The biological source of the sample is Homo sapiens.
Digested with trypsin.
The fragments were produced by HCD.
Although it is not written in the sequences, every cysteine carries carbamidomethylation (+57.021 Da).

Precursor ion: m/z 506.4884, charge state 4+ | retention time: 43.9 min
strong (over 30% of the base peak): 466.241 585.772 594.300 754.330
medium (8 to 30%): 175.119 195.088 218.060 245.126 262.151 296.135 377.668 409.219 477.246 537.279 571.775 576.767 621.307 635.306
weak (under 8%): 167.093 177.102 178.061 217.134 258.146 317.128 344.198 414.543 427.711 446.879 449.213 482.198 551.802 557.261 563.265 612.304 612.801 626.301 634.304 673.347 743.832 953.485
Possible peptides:
* GHTGEKPFVCGVCGAGFSR: 0.99
Mass error: +2.2 ppm
Share of listed intensity explained: 86%
Bonds covered: 14 of 18
Peak labels: 167.093 a2, 175.119 y1, 195.088 b2, 218.060 internal-CG, 245.126 y2-NH3, 258.146 internal-EK, 262.151 y2, 296.135 b3, 317.128 internal-VCG, 344.198 internal-PFV, 377.668 y7²⁺, 409.219 y3, 427.711 b8²⁺, 449.213 y4-NH3, 466.241 y4, 477.246 b9²⁺, 482.198 b5, 537.279 y5, 557.261 b10²⁺, 576.767 b11-H2O²⁺, 585.772 b11²⁺, 594.300 y6, 626.301 b12-H2O²⁺, 635.306 b12²⁺, 743.832 b14²⁺, 754.330 y7, 953.485 b9